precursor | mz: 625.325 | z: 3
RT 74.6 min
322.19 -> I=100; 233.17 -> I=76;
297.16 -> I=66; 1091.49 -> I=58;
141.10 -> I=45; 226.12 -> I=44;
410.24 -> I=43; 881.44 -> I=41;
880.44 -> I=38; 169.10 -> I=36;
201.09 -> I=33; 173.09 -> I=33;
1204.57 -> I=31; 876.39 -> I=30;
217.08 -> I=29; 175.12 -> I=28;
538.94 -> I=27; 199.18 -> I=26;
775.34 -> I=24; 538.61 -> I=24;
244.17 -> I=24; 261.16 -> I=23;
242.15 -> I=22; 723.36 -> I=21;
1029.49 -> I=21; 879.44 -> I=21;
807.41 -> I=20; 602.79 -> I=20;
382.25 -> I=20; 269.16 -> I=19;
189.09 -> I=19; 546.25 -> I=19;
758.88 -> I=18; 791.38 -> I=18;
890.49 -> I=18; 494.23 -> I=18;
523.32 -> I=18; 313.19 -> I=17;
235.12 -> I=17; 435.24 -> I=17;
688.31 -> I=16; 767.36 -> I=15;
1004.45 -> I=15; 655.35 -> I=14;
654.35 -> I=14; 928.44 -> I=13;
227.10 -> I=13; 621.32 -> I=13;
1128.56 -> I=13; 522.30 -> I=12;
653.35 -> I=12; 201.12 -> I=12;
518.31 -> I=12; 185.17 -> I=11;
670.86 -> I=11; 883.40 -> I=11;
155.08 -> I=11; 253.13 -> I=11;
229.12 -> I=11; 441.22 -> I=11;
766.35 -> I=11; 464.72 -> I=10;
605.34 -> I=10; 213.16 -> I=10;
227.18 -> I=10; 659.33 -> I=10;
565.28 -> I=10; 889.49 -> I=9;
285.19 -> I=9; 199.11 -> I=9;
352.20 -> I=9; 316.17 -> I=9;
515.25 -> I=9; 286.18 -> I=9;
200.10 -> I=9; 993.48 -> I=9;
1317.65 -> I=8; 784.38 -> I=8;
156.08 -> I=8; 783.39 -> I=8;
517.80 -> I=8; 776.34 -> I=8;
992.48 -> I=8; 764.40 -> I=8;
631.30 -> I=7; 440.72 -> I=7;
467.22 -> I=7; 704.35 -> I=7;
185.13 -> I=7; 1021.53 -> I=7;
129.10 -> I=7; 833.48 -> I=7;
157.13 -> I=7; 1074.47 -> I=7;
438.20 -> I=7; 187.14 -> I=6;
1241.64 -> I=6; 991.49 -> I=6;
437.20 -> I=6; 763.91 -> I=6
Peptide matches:
1. IFPAGAIISQTSGHGDFR (confidence 99%)
Modified residues: none; Calculated mass: 1872.9482 Da; Cleavages seen: 14 of 17; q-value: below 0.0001; Protein match: Amidohydrolase (Pden_3588, A1B812); Organism: Paracoccus denitrificans; Measured neutral mass: 1872.953 Da; Order taken from the database: I1-F2, G5-A6, G15-D16
Marked peaks: 175.12 (y1); 322.19 (y2); 494.23 (y4); 631.30 (y5); 688.31 (y6); 775.34 (y7); 876.39 (y8); 1004.45 (y9); 1091.49 (y10); 546.25 (y10^2+); 1204.57 (y11); 602.79 (y11^2+); 1317.65 (y12); 659.33 (y12^2+); 723.36 (y14^2+); 758.88 (y15^2+); 807.41 (y16^2+); 538.61 (y16^3+); 261.16 (b2); 1074.47 (y10-NH3); 233.17 (a2); 200.10 (internal-AGA); 226.12 (internal-PAG); 242.15 (internal-GAI); 297.16 (internal-PAGA); 313.19 (internal-AGAI); 316.17 (internal-FPA); 410.24 (internal-PAGAI); 523.32 (internal-PAGAII); 538.94 (y16^3+ isotope)

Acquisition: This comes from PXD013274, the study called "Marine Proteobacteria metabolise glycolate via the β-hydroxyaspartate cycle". Sample organism: Paracoccus denitrificans PD1222. Experimental condition: strain: PD1222; material: cells; time: mid-exponential phase; extract: SDS lysate, tryptic peptides (SP3). Digestion protease: trypsin. The peptides were measured on Q Exactive.